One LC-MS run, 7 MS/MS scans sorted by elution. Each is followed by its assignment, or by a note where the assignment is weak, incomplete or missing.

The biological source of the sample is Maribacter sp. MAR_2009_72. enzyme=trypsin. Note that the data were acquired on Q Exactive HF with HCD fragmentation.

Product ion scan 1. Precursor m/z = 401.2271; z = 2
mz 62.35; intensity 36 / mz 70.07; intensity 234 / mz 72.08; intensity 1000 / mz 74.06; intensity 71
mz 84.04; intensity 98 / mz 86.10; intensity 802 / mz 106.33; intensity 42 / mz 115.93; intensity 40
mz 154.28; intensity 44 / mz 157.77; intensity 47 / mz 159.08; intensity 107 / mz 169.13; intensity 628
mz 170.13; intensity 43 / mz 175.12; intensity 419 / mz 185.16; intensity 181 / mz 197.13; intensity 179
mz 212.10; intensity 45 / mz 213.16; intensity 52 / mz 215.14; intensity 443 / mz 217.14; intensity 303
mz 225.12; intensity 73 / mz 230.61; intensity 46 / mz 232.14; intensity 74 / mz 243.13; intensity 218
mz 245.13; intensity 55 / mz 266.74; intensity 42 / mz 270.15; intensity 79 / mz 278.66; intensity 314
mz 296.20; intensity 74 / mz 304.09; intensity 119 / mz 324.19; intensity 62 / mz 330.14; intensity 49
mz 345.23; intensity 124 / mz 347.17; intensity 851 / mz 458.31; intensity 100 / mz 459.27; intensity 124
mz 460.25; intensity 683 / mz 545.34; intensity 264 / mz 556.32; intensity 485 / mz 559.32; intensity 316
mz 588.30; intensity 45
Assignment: LMPNLGR via the M+1 peak
Certainty: 0.90
Competing matches: none found
Calculated mass: 799.4374 Da; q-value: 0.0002; Neutral mass: 800.440 Da (M+1 peak); Order taken from the database: L1-M2
Assignments: imm P at 70.07; imm L/I at 86.10; y1 at 175.12; a2 at 217.14; y2 at 232.14; b2 at 245.13; y5-NH3(2+) at 270.15; y5(2+) at 278.66; y3 at 345.23; y4 at 459.27; y5 at 556.32

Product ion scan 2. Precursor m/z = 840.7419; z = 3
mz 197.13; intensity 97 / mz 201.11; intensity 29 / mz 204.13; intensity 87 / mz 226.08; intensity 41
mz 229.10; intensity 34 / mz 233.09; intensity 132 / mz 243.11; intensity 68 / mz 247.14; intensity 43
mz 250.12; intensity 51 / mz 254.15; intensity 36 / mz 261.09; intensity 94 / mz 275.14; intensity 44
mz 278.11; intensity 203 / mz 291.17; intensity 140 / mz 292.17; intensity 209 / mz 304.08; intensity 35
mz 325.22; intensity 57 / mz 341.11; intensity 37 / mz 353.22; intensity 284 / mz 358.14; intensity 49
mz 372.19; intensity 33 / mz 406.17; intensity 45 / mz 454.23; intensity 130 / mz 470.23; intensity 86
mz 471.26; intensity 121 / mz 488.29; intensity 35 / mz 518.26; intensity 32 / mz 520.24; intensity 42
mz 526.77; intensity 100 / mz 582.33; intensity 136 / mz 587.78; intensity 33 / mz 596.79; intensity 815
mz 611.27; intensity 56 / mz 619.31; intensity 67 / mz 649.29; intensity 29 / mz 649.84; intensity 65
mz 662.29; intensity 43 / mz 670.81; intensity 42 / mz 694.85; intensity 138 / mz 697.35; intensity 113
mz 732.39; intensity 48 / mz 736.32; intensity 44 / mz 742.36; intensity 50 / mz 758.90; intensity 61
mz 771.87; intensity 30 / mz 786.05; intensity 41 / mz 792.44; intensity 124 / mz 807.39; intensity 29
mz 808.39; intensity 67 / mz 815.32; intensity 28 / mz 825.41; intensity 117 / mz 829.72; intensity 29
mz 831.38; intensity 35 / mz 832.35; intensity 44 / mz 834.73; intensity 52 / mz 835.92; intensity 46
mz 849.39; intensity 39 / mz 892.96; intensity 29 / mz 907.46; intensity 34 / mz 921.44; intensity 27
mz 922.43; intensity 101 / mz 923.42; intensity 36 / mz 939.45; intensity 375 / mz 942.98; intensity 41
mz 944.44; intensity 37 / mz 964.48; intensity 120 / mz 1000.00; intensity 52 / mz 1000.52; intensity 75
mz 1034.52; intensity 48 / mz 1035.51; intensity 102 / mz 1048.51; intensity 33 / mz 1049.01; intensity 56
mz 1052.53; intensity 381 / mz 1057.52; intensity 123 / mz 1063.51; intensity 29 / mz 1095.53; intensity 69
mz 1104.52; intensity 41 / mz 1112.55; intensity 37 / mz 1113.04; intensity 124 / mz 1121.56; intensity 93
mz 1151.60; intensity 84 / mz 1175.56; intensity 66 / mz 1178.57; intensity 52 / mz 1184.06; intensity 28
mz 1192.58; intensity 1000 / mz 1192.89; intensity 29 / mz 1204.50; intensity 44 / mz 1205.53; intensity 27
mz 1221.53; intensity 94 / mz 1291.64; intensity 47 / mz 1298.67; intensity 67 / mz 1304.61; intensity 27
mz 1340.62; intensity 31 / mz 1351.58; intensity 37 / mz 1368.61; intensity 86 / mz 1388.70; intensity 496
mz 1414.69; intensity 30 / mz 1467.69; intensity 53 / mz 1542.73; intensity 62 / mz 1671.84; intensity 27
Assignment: YNQDNTLKEDFVLNQDKYSGK via the M+1 peak
Certainty: 0.99
Competing matches: none found
Calculated mass: 2518.1976 Da; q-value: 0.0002; Neutral mass: 2519.204 Da (M+1 peak); Order taken from the database: T6-L7, E9-D10, G20-K21
Assignments: y2 at 204.13; int(NQ) at 243.11; int(FV) at 247.14; a2 at 250.12; b2-NH3 at 261.09; b2 at 278.11; y3 at 291.17; int(KY) at 292.17; int(NQD) at 358.14; b3 at 406.17; y4 at 454.23; y8(2+) at 470.23; y9-NH3(2+) at 518.26; int(KEDF) at 520.24; y9(2+) at 526.77; y5 at 582.33; b10(2+) at 611.27; y11(2+) at 649.84; y6 at 697.35; y13(2+) at 771.87; y20(3+) at 786.05; y7-H2O at 807.39; y7-NH3 at 808.39; y7 at 825.41; b7-NH3 at 832.35; parent-NH3(3+) at 834.73; y14(2+) at 835.92; b7 at 849.39; y8-H2O at 921.44; y8-NH3 at 922.43; y8 at 939.45; y16(2+) at 942.98; y17(2+) at 1000.00; y9-H2O at 1034.52; y9-NH3 at 1035.51; y18-H2O(2+) at 1048.51; y18-NH3(2+) at 1049.01; y9 at 1052.53; y18(2+) at 1057.52; y19-H2O(2+) at 1112.55; y19-NH3(2+) at 1113.04; y19(2+) at 1121.56; y10 at 1151.60; y20(2+) at 1178.57; b10-NH3 at 1204.50; b10 at 1221.53; y11 at 1298.67; b11-NH3 at 1351.58; b11 at 1368.61; b12 at 1467.69; y13 at 1542.73

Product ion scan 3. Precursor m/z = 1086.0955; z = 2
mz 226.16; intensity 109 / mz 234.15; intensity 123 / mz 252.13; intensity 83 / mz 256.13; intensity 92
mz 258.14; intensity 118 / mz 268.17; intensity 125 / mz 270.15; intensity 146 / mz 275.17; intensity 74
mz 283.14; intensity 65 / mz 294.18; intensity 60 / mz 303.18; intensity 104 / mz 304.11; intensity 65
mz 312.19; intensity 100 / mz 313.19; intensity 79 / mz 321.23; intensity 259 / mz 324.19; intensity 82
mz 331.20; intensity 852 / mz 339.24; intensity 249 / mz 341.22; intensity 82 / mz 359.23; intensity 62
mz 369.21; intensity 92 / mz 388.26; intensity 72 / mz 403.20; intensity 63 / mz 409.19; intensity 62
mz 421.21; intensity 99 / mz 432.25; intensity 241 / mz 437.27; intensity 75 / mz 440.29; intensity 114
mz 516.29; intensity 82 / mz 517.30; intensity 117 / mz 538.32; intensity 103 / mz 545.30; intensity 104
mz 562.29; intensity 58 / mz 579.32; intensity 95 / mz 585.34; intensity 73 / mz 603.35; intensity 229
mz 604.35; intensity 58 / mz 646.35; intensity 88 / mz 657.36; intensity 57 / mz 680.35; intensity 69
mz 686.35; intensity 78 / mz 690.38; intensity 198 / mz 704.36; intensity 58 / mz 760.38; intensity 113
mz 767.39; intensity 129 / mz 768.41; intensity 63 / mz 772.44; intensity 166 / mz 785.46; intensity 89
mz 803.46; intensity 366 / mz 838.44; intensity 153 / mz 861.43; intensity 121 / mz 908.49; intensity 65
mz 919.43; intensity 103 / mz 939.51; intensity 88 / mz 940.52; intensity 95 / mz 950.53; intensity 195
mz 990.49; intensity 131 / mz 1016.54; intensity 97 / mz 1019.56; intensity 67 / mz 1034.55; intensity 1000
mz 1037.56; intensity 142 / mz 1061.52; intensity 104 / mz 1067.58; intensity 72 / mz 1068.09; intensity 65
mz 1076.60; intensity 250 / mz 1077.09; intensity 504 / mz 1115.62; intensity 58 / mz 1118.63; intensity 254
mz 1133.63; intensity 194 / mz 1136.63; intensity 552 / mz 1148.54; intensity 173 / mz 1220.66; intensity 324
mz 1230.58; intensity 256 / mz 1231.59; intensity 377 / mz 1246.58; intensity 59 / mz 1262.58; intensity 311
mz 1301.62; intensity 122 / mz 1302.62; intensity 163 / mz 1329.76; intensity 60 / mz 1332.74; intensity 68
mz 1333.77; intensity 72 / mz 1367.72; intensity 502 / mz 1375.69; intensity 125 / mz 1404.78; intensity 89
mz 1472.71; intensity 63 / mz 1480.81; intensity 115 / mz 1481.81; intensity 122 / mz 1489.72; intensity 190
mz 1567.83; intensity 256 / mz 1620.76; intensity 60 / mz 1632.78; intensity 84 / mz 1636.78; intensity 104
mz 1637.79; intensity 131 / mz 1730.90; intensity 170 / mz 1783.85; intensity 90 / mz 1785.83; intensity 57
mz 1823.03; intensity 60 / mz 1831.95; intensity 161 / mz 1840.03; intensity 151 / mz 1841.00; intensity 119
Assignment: KPITYSIFSVPVASTFTPSK via the M+1 peak
Certainty: 0.99
Competing matches: none found
Calculated mass: 2169.1722 Da; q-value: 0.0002; Neutral mass: 2170.176 Da (M+1 peak); Order taken from the database: K1-P2, P11-V12, S19-K20
Assignments: b2 at 226.16; y2 at 234.15; int(VAS) at 258.14; int(PVA) at 268.17; int(PIT-H2O) at 294.18; int(PIT) at 312.19; y3-H2O at 313.19; b3-H2O at 321.23; y3 at 331.20; b3 at 339.24; y4 at 432.25; b4 at 440.29; y5-NH3 at 562.29; y5 at 579.32; b5-H2O at 585.34; b5 at 603.35; y6 at 680.35; b6 at 690.38; y7 at 767.39; b7-H2O at 785.46; b7 at 803.46; y8 at 838.44; b8 at 950.53; y10-H2O at 1016.54; b9-H2O at 1019.56; y10 at 1034.55; b9 at 1037.56; parent-H2O(2+) at 1076.60; parent-NH3(2+) at 1077.09; y11-H2O at 1115.62; b10-H2O at 1118.63; y11 at 1133.63; b10 at 1136.63; y12 at 1220.66; b12 at 1332.74; y13 at 1367.72; y14 at 1480.81; y14 iso1 at 1481.81; y15 at 1567.83; y16 at 1730.90; y17 at 1831.95

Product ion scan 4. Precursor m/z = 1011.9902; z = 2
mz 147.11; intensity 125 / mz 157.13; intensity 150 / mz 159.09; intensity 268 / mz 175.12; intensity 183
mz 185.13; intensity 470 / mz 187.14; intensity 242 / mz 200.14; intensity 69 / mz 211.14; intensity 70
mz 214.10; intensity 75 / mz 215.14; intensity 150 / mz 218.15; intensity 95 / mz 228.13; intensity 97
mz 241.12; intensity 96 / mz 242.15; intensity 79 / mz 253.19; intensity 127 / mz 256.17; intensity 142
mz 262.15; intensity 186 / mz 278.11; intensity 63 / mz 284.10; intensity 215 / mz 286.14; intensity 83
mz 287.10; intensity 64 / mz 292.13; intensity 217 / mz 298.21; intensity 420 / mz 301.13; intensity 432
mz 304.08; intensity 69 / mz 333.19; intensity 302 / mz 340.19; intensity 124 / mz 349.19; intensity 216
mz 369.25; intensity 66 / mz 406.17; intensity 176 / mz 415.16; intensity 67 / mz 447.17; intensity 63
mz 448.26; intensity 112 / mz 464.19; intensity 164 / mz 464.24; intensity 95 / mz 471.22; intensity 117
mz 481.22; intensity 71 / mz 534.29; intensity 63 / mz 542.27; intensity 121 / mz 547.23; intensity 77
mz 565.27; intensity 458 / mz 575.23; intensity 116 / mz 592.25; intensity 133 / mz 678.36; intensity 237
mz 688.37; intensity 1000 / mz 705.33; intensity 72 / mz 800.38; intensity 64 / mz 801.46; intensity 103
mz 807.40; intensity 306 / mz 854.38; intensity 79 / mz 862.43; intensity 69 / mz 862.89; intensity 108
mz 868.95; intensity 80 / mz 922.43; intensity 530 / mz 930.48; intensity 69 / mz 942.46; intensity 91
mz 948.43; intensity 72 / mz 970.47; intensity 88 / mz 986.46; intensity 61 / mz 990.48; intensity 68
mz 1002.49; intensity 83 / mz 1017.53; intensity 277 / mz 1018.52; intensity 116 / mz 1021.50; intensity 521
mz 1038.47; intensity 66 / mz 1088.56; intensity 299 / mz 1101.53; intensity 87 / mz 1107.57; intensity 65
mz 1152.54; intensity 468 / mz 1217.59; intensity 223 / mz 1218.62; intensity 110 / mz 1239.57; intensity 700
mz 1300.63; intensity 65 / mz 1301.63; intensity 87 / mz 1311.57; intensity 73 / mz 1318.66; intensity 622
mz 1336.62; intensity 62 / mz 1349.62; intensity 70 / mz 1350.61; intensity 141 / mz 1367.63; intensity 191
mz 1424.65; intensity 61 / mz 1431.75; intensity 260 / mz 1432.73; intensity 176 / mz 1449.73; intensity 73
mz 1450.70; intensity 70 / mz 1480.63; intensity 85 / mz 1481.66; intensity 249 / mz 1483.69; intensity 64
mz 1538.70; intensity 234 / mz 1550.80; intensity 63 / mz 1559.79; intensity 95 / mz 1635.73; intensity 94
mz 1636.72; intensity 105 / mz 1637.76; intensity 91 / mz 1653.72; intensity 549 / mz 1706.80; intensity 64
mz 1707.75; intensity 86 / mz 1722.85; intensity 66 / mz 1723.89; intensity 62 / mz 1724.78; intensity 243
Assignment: LAIAN[+0.9840]GNQSMVDEITMASR via the M+1 peak
Certainty: 0.90
Competing matches: none found
Calculated mass: 2020.9558 Da; Neutral mass: 2021.966 Da (M+1 peak); Order taken from the database: L1-A2, T15-M16
Assignments: a2 at 157.13; y1 at 175.12; b2 at 185.13; int(IT-CO) at 187.14; int(IT) at 215.14; int(AIA) at 256.17; y2 at 262.15; int(N[+0.9840]GN) at 287.10; b3 at 298.21; y3 at 333.19; b4 at 369.25; int(N[+0.9840]GNQ) at 415.16; y5 at 565.27; y6 at 678.36; y7 at 807.40; y16(2+) at 862.89; y8 at 922.43; y9 at 1021.50; y10 at 1152.54; y11 at 1239.57; y12-H2O at 1349.62; y12-NH3 at 1350.61; y12 at 1367.63; y13 at 1481.66; y14 at 1538.70; y15 at 1653.72; y16-NH3 at 1707.75

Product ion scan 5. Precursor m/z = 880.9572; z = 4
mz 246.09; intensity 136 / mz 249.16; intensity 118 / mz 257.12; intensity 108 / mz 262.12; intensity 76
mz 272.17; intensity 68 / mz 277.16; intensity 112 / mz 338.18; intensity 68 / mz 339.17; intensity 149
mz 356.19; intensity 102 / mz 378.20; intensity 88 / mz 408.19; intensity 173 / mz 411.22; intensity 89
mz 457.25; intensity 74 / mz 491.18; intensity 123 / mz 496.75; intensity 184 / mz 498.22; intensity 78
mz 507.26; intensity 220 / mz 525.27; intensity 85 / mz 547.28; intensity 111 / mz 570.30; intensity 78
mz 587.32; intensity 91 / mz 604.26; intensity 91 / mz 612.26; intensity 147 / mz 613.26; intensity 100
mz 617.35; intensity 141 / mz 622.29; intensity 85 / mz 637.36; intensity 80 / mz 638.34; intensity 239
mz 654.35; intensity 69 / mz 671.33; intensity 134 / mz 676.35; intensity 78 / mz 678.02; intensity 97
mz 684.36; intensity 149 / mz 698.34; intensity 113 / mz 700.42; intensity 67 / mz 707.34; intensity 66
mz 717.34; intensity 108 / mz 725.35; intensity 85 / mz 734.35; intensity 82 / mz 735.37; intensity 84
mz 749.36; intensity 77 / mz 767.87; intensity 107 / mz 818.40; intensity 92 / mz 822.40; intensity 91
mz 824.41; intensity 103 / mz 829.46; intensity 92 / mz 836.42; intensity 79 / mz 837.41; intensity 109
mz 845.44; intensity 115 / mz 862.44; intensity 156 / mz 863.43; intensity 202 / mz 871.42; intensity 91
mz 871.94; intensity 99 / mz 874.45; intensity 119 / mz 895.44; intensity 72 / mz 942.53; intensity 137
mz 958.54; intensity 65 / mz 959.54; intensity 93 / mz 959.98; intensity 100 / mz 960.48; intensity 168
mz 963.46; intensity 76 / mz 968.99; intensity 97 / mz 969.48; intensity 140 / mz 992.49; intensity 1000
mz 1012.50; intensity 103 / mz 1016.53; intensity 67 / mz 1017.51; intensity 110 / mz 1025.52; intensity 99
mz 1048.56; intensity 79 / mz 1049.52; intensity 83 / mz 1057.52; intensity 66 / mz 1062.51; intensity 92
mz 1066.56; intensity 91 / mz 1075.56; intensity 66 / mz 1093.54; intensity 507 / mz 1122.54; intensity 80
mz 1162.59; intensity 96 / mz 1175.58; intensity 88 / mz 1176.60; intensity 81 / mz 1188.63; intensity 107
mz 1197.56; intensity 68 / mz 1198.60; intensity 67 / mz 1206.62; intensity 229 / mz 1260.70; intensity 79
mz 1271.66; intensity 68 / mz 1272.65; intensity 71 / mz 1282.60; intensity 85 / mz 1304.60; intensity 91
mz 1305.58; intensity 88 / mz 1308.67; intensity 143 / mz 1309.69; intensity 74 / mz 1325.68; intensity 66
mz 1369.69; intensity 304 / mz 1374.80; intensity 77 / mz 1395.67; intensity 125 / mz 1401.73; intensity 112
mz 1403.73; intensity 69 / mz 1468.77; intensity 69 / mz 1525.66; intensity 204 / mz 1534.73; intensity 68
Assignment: QQVSVITTDKPQPPSTDNLVYLTPYDDIIEK via the M+3 peak
Certainty: 0.80
Competing matches: QQVSVITTDKPQPPSTDN[+0.9840]LVYLTPYDDIIEK via the M+2 peak (0.05)
The 1 Da shift has two readings: isotope or deamidation.
Neutral mass: 3519.800 Da (M+3 peak)
Assignments, assuming the first: b2 at 257.12; b3-H2O at 338.18; b3-NH3 at 339.17; b3 at 356.19; int(YLT) at 378.20; int(PYDD) at 491.18; y8(2+) at 496.75; int(PPSTD) at 498.22; int(PQPPS) at 507.26; b5-NH3 at 525.27; y9(2+) at 547.28; int(PPSTDN) at 612.26; y5 at 617.35; b6-H2O at 637.36; b6-NH3 at 638.34; b12-H2O(2+) at 654.35; y11-H2O(2+) at 676.35; int(PYDDII) at 717.34; b16-H2O(2+) at 845.44; y7 at 895.44; b18-H2O(2+) at 959.98; b18-NH3(2+) at 960.48; b18(2+) at 968.99; b18(2+) iso1 at 969.48; y8 at 992.49; b19-H2O(2+) at 1016.53; b19(2+) at 1025.52; b20-NH3(2+) at 1066.56; y9 at 1093.54; y10-H2O at 1188.63; y10 at 1206.62; b12-NH3 at 1308.67; b12 at 1325.68; y11 at 1369.69; y12 at 1468.77

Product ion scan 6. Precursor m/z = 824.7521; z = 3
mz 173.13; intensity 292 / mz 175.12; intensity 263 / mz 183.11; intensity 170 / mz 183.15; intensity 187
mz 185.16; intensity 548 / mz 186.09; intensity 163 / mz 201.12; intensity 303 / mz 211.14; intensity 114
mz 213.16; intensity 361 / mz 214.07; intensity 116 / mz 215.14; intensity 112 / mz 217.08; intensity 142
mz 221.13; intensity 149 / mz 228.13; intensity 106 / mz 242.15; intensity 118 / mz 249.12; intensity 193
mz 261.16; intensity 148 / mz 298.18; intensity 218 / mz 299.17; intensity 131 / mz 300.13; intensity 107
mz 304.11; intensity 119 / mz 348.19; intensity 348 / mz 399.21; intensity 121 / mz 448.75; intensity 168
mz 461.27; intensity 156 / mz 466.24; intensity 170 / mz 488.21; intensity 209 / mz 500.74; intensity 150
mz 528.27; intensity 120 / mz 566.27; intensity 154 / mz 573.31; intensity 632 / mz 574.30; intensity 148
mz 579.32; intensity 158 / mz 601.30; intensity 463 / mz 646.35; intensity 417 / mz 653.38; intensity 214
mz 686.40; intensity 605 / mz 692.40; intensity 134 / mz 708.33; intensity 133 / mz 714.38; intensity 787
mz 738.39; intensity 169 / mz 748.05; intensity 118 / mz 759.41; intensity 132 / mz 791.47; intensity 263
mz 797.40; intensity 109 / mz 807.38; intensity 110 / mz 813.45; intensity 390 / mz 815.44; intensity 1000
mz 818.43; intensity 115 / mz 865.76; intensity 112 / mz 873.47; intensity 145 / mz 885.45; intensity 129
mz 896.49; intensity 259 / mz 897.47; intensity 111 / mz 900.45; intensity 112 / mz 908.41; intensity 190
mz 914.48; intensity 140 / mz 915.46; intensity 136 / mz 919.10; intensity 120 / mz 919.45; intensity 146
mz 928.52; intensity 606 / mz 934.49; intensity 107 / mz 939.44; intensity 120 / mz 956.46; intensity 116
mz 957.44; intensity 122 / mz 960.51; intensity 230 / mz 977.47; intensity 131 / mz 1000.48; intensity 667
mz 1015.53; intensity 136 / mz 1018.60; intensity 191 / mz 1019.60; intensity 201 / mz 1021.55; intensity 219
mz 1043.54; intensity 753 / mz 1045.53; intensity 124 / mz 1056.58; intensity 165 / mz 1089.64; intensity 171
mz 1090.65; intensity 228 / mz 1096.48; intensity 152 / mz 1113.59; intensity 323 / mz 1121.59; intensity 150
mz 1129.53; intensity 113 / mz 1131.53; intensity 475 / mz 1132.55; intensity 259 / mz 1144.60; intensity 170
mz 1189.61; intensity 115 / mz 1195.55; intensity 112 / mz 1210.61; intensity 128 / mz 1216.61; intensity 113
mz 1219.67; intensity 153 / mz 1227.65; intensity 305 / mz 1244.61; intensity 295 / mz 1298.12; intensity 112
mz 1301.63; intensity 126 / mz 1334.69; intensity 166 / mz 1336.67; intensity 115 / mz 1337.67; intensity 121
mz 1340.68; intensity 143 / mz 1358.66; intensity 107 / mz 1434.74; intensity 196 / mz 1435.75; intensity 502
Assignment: NQRPELFDMLNGQIELGQNVR via the M+1 peak
Certainty: 0.99
Competing matches: none found
Calculated mass: 2470.2387 Da; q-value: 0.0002; Neutral mass: 2471.234 Da (M+1 peak); Order taken from the database: N1-R3, P4-L6, G17-V20
Assignments: y1 at 175.12; int(GQI) at 299.17; b3 at 399.21; b8(2+) at 500.74; b9(2+) at 566.27; y5 at 573.31; y6 at 686.40; b12(2+) at 708.33; b6 at 738.39; y7 at 815.44; parent-H2O(3+) at 818.43; b7 at 885.45; y16-NH3(2+) at 915.46; y8 at 928.52; b8 at 1000.48; y9 at 1056.58; y10 at 1113.59; b9 at 1131.53; y11-NH3 at 1210.61; a10 at 1216.61; y11 at 1227.65; b10 at 1244.61; b11 at 1358.66

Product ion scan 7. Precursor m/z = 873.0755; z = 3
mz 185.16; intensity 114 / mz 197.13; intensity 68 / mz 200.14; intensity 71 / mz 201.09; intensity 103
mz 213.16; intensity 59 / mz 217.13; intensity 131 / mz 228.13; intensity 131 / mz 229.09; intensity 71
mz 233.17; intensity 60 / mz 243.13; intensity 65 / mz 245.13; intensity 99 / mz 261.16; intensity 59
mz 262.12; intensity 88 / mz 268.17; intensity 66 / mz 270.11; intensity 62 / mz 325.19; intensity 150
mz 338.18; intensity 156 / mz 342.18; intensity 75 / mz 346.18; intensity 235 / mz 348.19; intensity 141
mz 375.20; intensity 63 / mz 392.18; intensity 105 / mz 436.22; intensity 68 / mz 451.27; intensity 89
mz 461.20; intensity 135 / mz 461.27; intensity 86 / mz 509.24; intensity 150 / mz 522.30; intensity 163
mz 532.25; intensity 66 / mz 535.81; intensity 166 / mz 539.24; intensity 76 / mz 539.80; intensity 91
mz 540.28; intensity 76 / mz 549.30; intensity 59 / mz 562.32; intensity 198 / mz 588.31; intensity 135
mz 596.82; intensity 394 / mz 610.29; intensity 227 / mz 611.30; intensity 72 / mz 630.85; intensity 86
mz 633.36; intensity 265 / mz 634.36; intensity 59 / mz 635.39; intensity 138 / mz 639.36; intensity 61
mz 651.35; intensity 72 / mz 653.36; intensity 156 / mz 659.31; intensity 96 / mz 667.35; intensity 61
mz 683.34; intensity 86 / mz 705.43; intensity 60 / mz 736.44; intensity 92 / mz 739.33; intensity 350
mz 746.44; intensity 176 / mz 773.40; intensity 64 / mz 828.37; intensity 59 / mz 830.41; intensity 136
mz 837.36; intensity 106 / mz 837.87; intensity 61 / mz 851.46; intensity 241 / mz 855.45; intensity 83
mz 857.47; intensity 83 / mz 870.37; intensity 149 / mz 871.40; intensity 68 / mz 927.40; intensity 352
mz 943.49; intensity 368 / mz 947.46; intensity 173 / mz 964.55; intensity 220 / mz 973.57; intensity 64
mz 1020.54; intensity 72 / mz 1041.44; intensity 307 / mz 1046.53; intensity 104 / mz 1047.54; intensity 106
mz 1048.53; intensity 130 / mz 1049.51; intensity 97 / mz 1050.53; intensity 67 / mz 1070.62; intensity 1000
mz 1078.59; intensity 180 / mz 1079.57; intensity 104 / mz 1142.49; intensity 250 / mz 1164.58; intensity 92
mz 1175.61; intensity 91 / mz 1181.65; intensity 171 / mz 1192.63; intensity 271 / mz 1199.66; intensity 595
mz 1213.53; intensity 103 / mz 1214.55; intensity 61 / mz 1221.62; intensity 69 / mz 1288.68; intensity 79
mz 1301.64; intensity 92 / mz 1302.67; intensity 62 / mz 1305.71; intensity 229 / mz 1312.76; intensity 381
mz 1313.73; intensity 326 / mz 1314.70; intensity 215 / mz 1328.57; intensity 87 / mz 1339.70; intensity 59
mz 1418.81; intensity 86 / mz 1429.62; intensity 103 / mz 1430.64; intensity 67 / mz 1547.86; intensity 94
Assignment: YKDYLFLPFTDATNGMETYGGGR via the M+1 peak
Certainty: 0.99
Competing matches: none found
Calculated mass: 2615.2002 Da; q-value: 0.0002; Neutral mass: 2616.205 Da (M+1 peak); Order taken from the database: Y1-L5, P8-F9, G20-R23
Assignments: b5(2+) at 342.18; y4 at 346.18; int(DYL) at 392.18; int(PFTD) at 461.20; y5 at 509.24; y6 at 610.29; b5 at 683.34; y7 at 739.33; y16-H2O(2+) at 828.37; b6 at 830.41; y16(2+) at 837.36; y8 at 870.37; y9 at 927.40; b7 at 943.49; y10 at 1041.44; y11 at 1142.49; y12 at 1213.53; b10 at 1288.68; y13 at 1328.57; y14 at 1429.62